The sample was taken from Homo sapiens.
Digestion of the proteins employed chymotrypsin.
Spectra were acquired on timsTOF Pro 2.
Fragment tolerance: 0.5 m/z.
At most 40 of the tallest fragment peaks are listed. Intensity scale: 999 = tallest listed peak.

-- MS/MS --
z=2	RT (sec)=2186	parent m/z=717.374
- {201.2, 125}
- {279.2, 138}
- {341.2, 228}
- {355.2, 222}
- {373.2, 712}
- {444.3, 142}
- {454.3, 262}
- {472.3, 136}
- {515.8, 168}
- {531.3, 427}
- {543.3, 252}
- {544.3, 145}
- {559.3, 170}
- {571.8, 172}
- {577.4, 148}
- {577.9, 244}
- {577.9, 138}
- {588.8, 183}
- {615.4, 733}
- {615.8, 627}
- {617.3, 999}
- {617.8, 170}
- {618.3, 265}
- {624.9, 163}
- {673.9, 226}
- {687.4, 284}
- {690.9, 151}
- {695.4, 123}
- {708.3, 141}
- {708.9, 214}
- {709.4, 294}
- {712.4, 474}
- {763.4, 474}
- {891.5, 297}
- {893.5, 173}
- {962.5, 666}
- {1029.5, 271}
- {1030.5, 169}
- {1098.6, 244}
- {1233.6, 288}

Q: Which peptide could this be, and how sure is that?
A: SIGDVAKKLGEMW
Assignment confidence: near certain, 99%
Alternatives: -

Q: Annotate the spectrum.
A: 763.4 -> y6, 891.5 -> y7, 962.5 -> y8, 531.3 -> y9++, 588.8 -> y10++, 1233.6 -> y11, 617.3 -> y11++, 673.9 -> y12++, 201.2 -> b2, 373.2 -> b4, 472.3 -> b5, 543.3 -> b6, 1098.6 -> b11, 615.4 -> b12++, 355.2 -> b4-H2O, 454.3 -> b5-H2O, 444.3 -> a5, 708.3 -> prec-H2O++

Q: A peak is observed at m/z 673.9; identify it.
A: The identity of the m/z 673.9 peak is y12++: the last 12 residues (IGDVAKKLGEMW), charge 2+.